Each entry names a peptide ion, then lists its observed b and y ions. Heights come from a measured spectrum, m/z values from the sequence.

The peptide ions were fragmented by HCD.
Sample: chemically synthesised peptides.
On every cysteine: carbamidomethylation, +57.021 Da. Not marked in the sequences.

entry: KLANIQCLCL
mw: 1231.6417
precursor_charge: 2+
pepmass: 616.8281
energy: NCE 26
Peak|Mass|Int.|annotation
1|132.102|12|y1
2|242.186|2|b2
3|292.133|92|y2
4|313.223|6|b3
5|334.708|3|b6++
6|405.217|8|y3
7|414.723|19|b7++
8|427.266|3|b4
9|471.266|9|b8++
10|540.350|19|b5
11|551.281|9|b9++
12|565.247|12|y4
13|668.409|25|b6
14|693.306|10|y5
15|806.390|2|y6
16|828.440|31|b7
17|920.433|2|y7
18|941.524|100|b8
19|991.470|1|y8
20|1101.554|21|b9
//

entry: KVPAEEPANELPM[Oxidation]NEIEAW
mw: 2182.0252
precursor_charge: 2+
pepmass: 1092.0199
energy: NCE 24
Peak|Mass|Int.|annotation
1|205.097|13|y1
2|228.171|16|b2
3|276.134|10|y2
4|396.261|3|b4
5|405.177|10|y3
6|518.261|8|y4
7|525.303|6|b5
8|647.304|1|y5
9|654.346|34|b6
10|711.850|1|b13++
11|751.398|1|b7
12|761.346|2|y6
13|768.872|4|b14++
14|822.436|7|b8
15|833.393|43|b15++
16|889.935|37|b16++
17|936.479|6|b9
18|954.456|63|b17++
19|989.975|71|b18++
20|1005.435|86|y8
21|1065.521|17|b10
22|1118.519|9|y9
23|1178.605|100|b11
24|1247.561|2|y10
25|1422.693|2|b13
26|1529.694|2|y13
//

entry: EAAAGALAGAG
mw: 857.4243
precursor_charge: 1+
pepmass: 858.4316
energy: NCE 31
Peak|Mass|Int.|annotation
1|147.076|3|y2
2|201.087|8|b2
3|204.098|7|y3
4|272.124|19|b3
5|275.135|11|y4
6|343.161|13|b4
7|388.219|14|y5
8|400.183|38|b5
9|459.256|4|y6
10|471.220|100|b6
11|516.278|2|y7
12|584.304|66|b7
13|587.315|4|y8
14|655.341|20|b8
15|658.352|2|y9
16|712.362|23|b9
17|783.400|6|b10
//

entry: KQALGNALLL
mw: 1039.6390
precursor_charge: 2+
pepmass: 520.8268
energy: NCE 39
Peak|Mass|Int.|annotation
1|132.102|28|y1
2|245.186|41|y2
3|257.161|5|b2
4|306.677|5|b6++
5|328.198|15|b3
6|342.195|8|b7++
7|441.282|14|b4
8|498.303|9|b5
9|612.346|49|b6
10|683.383|100|b7
11|796.468|50|b8
12|909.552|4|b9
//

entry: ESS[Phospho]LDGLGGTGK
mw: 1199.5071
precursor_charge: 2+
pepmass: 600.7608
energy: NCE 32
Peak|Mass|Int.|annotation
1|147.113|9|y1
2|204.134|17|y2
3|217.082|5|b2
4|305.182|10|y3
5|362.203|16|y4
6|384.080|2|b3
7|419.225|66|y5
8|532.309|13|y6
9|589.330|80|y7
10|704.357|100|y8
11|817.441|16|y9
12|984.440|4|y10
//